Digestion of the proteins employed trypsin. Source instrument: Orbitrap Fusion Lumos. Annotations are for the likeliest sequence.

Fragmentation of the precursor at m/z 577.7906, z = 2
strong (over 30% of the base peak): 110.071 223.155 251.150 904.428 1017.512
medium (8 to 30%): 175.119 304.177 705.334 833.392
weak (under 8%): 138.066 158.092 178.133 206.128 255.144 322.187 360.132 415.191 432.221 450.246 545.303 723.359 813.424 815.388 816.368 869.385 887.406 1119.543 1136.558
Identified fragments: 175.119 [y1 +R] | 432.221 [y3 +QE] | 545.303 [y4 +L] | 705.334 [y5 +C[+57.0215]] | 833.392 [y6 +Q] | 904.428 [y7 +A] | 1017.512 [y8 +L] | 251.150 [b2 +HL] | 322.187 [b3 +A] | 450.246 [b4 +Q] | 723.359 [b6 +C[+57.0215]L] | 158.092 [y1-NH3] | 415.191 [y3-NH3] | 815.388 [y6-H2O] | 816.368 [y6-NH3] | 887.406 [y7-NH3] | 304.177 [b3-H2O] | 223.155 [a2] | 360.132 [AQC[+57.0215] internal] | 110.071 [imm H]
Best hit: HLAQC[+57.0215]LQER - 99%
Modifications: carbamidomethylation on C5
Formula: C47H79N17O15S
Backbone bonds with an ion: 7 of 8
Observed mass: 1153.567 Da
Order not fixed by the main ion series: Q7-E8